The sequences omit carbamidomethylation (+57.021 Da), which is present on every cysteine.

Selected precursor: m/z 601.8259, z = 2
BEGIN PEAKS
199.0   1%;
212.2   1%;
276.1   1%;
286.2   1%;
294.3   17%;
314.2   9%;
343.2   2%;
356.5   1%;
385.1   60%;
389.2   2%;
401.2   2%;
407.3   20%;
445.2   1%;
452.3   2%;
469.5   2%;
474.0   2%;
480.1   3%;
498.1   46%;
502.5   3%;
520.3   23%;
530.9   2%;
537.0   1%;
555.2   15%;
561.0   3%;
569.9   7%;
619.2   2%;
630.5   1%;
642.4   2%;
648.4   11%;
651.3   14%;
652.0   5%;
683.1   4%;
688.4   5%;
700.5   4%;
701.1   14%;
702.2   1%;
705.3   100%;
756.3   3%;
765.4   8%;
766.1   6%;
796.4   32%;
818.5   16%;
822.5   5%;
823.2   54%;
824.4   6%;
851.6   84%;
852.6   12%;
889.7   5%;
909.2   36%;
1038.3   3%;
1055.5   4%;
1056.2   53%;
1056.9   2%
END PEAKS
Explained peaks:
294.3,y2
407.3,y3
520.3,y4
648.4,y5
705.3,y6
818.5,y7
889.7,y8
314.2,b3
385.1,b4
498.1,b5
555.2,b6
796.4,b8
909.2,b9
389.2,y3-H2O
688.4,y6-NH3
480.1,b5-H2O
Best hit: (fo)-GLDALGQLLM(ox)K (90%)
Modifications: formylation on the N-terminus and oxidation on M10 | Molecular formula: C52H91N13O17S | Monoisotopic mass: 1201.6377 Da | Explained intensity: 56% | Cleavages seen: 7 of 10 | Protein match: Methyl-accepting chemotaxis protein McpC (mcpC, P54576) | Residues: 436-446 | Protein's organism: Bacillus subtilis | Residues the ladder does not order: G1-D3, M10-K11

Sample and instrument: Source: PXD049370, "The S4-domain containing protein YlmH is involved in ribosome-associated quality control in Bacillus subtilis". Sample source (organism): Bacillus subtilis subsp. subtilis str. 168. Experimental condition: strain: 168; material: cells; medium: LB; extract: anti-FLAG affinity pull-down, in-gel tryptic digest. Proteins were digested with trypsin. The experiment used Q Exactive Plus as its mass spectrometer. Fragments were measured at unit resolution, so match them within 0.5 m/z.